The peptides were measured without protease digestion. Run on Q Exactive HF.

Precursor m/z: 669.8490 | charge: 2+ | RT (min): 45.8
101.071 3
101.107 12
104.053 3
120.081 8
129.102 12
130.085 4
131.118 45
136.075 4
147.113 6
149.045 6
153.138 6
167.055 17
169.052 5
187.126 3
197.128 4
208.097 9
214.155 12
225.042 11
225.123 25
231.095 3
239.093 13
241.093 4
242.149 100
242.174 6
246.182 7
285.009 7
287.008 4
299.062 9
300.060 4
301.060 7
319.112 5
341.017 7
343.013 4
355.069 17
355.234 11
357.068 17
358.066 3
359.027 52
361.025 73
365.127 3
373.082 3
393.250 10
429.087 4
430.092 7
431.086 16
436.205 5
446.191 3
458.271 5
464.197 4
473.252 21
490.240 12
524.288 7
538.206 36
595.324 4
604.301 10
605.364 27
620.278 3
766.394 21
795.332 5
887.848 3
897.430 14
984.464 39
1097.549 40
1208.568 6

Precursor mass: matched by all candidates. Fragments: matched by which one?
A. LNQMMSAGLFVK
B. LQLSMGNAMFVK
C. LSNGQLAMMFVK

Answer B: LQLSMGNAMFVK.

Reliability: confident, 99%
Annotation:
242.149: b2
1097.549: y10
984.464: y9
225.123: b2-NH3
766.394: y7
897.430: y8
129.102: y1-H2O
101.107: immonium K
214.155: a2
355.234: b3
393.250: y3
604.301: y11-H2O^2
120.081: immonium F
524.288: y4
246.182: y2
147.113: y1
1208.568: y11-NH3
464.197: int NAMF
595.324: y5
130.085: y1-NH3
104.053: immonium M
101.071: immonium Q